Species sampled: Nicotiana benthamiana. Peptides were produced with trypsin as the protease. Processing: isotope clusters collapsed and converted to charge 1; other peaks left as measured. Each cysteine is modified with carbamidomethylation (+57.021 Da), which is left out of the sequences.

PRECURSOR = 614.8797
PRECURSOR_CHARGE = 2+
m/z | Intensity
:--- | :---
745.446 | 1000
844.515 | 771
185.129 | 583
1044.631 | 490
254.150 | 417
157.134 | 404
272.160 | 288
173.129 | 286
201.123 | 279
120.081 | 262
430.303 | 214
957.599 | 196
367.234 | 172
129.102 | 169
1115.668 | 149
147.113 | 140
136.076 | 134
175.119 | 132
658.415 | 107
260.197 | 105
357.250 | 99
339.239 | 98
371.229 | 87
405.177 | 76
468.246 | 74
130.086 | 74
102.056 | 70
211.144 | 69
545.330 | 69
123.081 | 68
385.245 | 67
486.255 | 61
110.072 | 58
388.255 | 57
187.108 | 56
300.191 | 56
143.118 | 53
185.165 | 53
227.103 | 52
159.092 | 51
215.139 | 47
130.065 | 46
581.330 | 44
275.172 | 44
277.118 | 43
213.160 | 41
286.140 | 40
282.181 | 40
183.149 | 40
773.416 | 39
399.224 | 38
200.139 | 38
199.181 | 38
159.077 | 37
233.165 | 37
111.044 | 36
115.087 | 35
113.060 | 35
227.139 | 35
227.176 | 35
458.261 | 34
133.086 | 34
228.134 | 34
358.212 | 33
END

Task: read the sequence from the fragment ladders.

The 2+ precursor ion, m/z 614.8797, has neutral mass 1227.745 Da.

The y ions, taken from the C-terminus, build up from water plus a proton (19.018):
y1 147.113: +128.095 = K
y2 260.197: +113.084 = L/I
y4 430.303: +170.106 = possibly A + V, or G + L/I
y5 545.330: +115.027 = D
y6 658.415: +113.085 = L/I
y7 745.446: +87.031 = S
y8 844.515: +99.069 = V
y9 957.599: +113.084 = L/I
y10 1044.631: +87.032 = S
y11 1115.668: +71.037 = A
From the last y ion to the intact peptide (MH+): 113.08 = L/I

b-ion ladder, read starting at the N-terminus, from a single proton (1.007):
b2 185.129: +184.122 = possibly A + L/I
b3 272.160: +87.031 = S
b4 385.245: +113.085 = L/I

Combined: LASLVSLD<170.106>LK. These steps give only the mass of each gap. Each L may be isoleucine.

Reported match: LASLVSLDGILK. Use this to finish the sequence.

GI weighs 170.106, for the gap of 170.106.
Peptide mass: 1227.744 Da (calculated).

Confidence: almost certain, 99%
Fragment matches:
m/z 147.11: y1
m/z 260.20: y2
m/z 430.30: y4
m/z 545.33: y5
m/z 658.42: y6
m/z 745.45: y7
m/z 844.52: y8
m/z 957.60: y9
m/z 1044.63: y10
m/z 1115.67: y11
m/z 185.13: b2
m/z 272.16: b3
m/z 385.25: b4
m/z 129.10: y1-H2O
m/z 130.09: y1-NH3
m/z 254.15: b3-H2O
m/z 367.23: b4-H2O
m/z 157.13: a2
m/z 357.25: a4
m/z 159.08: internal AS
m/z 173.13: internal SL-CO
m/z 185.17: internal LV-CO
m/z 187.11: internal VS
m/z 199.18: internal IL-CO
m/z 201.12: internal SL
m/z 213.16: internal LV
m/z 227.18: internal IL
m/z 282.18: internal SLV-H2O
m/z 286.14: internal LDG
m/z 300.19: internal SLV
m/z 371.23: internal ASLV
m/z 399.22: internal LDGI